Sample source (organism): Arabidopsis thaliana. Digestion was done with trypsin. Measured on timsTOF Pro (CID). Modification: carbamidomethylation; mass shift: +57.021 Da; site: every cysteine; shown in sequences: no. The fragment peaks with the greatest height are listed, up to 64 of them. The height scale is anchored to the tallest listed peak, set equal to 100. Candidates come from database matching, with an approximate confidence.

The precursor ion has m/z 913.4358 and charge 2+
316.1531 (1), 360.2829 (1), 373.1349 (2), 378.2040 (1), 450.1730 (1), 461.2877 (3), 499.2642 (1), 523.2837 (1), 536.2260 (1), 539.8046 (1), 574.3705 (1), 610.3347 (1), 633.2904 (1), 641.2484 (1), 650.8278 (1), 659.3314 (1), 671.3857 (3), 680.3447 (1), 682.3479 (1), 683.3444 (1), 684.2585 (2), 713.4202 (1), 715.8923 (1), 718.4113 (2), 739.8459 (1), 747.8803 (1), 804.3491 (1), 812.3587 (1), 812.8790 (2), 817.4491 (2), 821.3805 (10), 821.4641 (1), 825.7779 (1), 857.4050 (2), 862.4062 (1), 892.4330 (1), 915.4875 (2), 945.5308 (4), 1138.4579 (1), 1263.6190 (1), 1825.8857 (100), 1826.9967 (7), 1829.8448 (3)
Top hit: LAYDTSDDQQDITRGK (90%)
Mods: none | Formula: C75H120N22O31 | Monoisotopic mass: 1824.8490 Da | Explained intensity: 16% | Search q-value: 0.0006 | Peptide ends: one end was not made by the enzyme
Fragment matches:
y4	461.2877
y5	574.3705
b6-18	633.2904
y6-18	671.3857
y13^2+	739.8459
y14-18^2+	812.3587
y14-17^2+	812.8790
y7	817.4491
y14^2+	821.3805
y8	945.5308